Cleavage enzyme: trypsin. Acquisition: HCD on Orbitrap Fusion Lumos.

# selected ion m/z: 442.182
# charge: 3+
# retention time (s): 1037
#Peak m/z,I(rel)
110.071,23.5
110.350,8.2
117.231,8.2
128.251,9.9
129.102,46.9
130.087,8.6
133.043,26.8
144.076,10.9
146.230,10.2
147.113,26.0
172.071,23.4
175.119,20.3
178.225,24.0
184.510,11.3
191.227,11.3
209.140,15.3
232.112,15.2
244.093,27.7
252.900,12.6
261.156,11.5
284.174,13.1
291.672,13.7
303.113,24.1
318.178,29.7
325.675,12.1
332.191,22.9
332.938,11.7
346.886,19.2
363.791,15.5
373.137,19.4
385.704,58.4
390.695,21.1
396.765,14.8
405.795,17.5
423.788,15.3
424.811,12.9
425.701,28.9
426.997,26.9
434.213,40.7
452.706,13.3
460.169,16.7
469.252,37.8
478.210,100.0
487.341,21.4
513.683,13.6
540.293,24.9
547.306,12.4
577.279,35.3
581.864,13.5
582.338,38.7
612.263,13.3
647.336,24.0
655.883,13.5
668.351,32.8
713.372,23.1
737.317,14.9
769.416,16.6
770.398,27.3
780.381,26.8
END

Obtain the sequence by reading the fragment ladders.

The 3+ precursor at m/z 442.182 corresponds to a neutral mass of 1323.524 Da.

Series: y; read from: C-terminus; start: water plus a proton (19.018):
y1 147.113: +128.095 = K
y2 261.156: +114.043 = N
y3 318.178: +57.022 = G
y4 478.210: +160.032 = C(+57.02)
y5 577.279: +99.069 = V
y6 737.317: +160.038 = C(+57.02)
What is left from the last y ion to MH+: 587.21 = an unresolved gap

Series: b; read from: N-terminus; start: a proton (1.007):
b2 244.093: +243.086 = a gap, perhaps D + Q, or E + N, or G + W
b3 373.137: +129.044 = E
b4 460.169: +87.032 = S

The complement of y 737.317 lies 128.05 from b 460.169: Q

So far the sequence reads <243.086>ESQC(cam)VC(cam)GNK, with masses in place of the unread parts.

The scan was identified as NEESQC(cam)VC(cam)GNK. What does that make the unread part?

Gap 243.086 -> NE (243.086)
Whole peptide: calculated 1323.518 Da, measured 1323.524.

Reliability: very strong, 99%
Annotated peaks: 129.102: y1-H2O | 130.087: y1-NH3 | 133.043: imm C(cam) | 147.113: y1 | 244.093: b2 | 261.156: y2 | 318.178: y3 | 373.137: b3 | 460.169: b4 | 478.210: y4 | 577.279: y5 | 737.317: y6
Probable second peptide in the scan: NGMLHGQK/2 at m/z 442.72, with 172.071: b2 | 303.113: b3 | 469.252: y4 | 582.338: y5 | 770.398: y7